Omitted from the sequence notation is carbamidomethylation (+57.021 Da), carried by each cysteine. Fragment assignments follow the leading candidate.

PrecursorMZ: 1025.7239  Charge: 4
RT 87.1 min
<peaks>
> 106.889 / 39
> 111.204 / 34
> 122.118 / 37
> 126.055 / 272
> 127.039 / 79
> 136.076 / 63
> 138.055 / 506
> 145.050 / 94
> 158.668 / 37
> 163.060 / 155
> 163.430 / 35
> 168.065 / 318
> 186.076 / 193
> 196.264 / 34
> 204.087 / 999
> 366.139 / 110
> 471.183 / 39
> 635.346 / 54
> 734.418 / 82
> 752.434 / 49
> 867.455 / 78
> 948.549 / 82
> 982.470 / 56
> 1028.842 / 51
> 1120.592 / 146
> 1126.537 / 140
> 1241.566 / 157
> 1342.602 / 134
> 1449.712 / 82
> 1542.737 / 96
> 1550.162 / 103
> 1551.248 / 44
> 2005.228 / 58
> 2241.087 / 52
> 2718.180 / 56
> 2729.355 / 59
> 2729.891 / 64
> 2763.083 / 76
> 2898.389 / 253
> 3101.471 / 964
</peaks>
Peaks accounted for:
204.087 HexNAc oxonium
3101.471 Y1
138.055 HexNAc fragment oxonium
168.065 HexNAc-2H2O oxonium
2898.389 Y0
186.076 HexNAc-H2O oxonium
1241.566 y11
1126.537 y10
1342.602 y12
366.139 HexHexNAc oxonium
734.418 b7
948.549 b9
1449.712 Y0^2
867.455 y7
136.076 imm Y
982.470 y8
635.346 b6
752.434 y6
1551.248 Y1^2
First choice: IIDGHVVTINETTYTDGSDDYSTLIR carrying about 1200 Da of N-glycan of unsettled composition, taking the precursor as the M+1 isotope peak
Chance of being right: 0.90
Measured neutral mass: 4098.866 Da

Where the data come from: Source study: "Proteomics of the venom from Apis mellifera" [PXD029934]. Sampled organism(s): Apis mellifera. Conditions of this sample: material: crude venom. For digestion, trypsin was used. Acquisition instrument: Q Exactive HF-X.